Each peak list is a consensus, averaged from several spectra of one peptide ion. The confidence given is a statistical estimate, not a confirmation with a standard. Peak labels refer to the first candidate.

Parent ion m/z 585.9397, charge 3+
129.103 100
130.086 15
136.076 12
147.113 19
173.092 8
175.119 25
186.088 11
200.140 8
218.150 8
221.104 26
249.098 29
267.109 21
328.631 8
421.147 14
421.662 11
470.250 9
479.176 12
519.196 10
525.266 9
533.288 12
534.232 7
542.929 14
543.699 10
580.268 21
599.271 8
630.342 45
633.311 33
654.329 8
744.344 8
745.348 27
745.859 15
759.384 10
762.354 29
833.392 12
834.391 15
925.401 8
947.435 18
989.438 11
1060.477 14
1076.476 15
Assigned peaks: 175.119 [y1 +R], 470.250 [y4 +H(ox)AA], 633.311 [y5 +Y], 762.354 [y6 +E], 833.392 [y7 +A], 947.435 [y8 +N], 1076.476 [y9 +E], 542.929 [y14(3+)], 267.109 [b2 +EH], 744.344 [y6-H2O], 249.098 [b2-H2O], 421.147 [b4-H2O], 534.232 [b5-H2O], 580.268 [prec-NH3(3+)], 186.088 [int(NA)], 136.076 [imm. Y]
Proposed peptide: EHGDLKENAEYH(ox)AAR
Confidence: 99%
Modifications: oxidation on H12
Chemical formula: C73H110N24O27
Order not fixed by the main ion series: G3-K6, H12-A14

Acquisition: Sample organism: Escherichia coli. Fragmentation was done with HCD.